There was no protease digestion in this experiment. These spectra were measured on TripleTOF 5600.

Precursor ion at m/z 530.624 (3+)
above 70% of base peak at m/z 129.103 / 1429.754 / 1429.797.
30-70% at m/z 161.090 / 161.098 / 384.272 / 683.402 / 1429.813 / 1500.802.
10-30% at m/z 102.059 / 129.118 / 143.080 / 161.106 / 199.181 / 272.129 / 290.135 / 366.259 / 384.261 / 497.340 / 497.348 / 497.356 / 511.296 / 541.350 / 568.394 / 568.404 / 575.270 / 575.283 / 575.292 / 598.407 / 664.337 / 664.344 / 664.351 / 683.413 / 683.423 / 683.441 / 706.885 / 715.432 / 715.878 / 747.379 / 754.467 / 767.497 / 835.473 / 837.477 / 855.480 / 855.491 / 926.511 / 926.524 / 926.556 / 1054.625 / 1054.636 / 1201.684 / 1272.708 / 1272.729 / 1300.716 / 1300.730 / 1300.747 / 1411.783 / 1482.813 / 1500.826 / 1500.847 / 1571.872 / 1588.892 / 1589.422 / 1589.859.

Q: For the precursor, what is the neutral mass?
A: It is 1588.850 Da, since (m/z − 1.00728) × 3 gives that value.

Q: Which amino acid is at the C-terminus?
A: Alanine, i.e. A.

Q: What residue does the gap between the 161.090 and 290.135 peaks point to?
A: The residue matching the gap of 129.045 is glutamate (E), residue mass 129.043.

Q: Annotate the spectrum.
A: 161.090 [y2 +AA], 290.135 [y3 +E], 664.337 [y6 +KM[+15.9949]V], 143.080 [b2 +AA], 384.261 [b4 +KI], 497.348 [b5 +L], 683.413 [b7 +AD], 855.491 [b9 +AT], 926.524 [b10 +A], 1054.625 [b11 +K], 1201.684 [b12 +M[+15.9949]], 1300.730 [b13 +V], 1429.754 [b14 +E], 1500.802 [b15 +A], 272.129 [y3-H2O], 715.878 [y14-NH3(2+)], 837.477 [b9-H2O], 1411.783 [b14-H2O], 706.885 [b14-NH3(2+)], 1482.813 [b15-H2O], 1272.729 [a13], 1589.859 [precursor]

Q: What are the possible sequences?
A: AAKILADATAKM[+15.9949]VEAA
Posterior probability: 0.99

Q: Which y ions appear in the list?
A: y2, y3 and y6.

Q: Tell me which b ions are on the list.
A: b2, b4, b5, b7, b9, b10, b11, b12, b13, b14 and b15.

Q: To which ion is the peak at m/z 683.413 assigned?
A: That peak, m/z 683.413, is b7: the first 7 residues (AAKILAD), charge 1+.

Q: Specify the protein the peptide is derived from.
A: Talin-1 (TLN1, Q9Y490), residues 859 to 874.